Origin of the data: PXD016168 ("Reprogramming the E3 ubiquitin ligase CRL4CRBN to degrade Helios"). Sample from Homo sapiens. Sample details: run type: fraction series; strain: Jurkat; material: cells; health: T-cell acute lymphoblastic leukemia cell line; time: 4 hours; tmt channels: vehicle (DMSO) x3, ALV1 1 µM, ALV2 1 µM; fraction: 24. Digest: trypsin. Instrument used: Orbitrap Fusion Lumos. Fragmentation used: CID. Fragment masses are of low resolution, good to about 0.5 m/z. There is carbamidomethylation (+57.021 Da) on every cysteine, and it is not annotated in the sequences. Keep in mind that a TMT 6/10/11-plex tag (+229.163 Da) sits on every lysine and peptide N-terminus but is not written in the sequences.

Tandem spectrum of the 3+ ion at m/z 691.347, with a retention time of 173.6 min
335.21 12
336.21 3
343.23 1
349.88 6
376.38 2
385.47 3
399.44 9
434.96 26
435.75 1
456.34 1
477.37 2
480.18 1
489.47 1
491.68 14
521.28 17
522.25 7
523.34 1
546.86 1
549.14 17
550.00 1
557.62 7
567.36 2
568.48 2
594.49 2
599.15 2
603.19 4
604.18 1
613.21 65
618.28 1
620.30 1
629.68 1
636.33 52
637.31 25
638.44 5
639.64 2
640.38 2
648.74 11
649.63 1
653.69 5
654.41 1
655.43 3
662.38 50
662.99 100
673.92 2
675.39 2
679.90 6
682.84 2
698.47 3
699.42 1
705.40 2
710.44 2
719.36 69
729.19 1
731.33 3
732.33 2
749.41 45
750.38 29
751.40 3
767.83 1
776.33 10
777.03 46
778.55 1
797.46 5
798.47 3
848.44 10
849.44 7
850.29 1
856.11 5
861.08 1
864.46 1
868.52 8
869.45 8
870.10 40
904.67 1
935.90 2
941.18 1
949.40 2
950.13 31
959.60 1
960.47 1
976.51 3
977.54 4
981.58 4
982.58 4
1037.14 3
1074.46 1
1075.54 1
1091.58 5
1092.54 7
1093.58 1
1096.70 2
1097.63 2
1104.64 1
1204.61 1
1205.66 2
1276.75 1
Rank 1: HAEMVAIDQVLDWCR (prob. 99%)
Formula: C87[13C]4H143N24[15N]O26S2
Share of listed intensity explained: 55%
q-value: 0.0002
Source protein: tRNA-specific adenosine deaminase 2 (ADAT2, Q7Z6V5)
Organism: Homo sapiens
Precursor neutral mass: 2071.019 Da
Order not shown by the fragments: H1-E3, C14-R15
Assigned peaks: 335.21 (y2); 521.28 (y3); 636.33 (y4); 749.41 (y5); 848.44 (y6); 976.51 (y7); 1091.58 (y8); 567.36 (b3); 698.47 (b4); 349.88 (b4++); 797.46 (b5); 399.44 (b5++); 868.52 (b6); 434.96 (b6++); 981.58 (b7); 491.68 (b7++); 1096.70 (b8); 549.14 (b8++); 613.21 (b9++); 662.38 (b10++); 719.36 (b11++); 776.33 (b12++); 869.45 (b13++); 731.33 (y5-H2O); 522.25 (y3 13C); 637.31 (y4 13C); 699.42 (b4 13C); 732.33 (y5-H2O 13C); 798.47 (b5 13C); 1097.63 (b8 13C)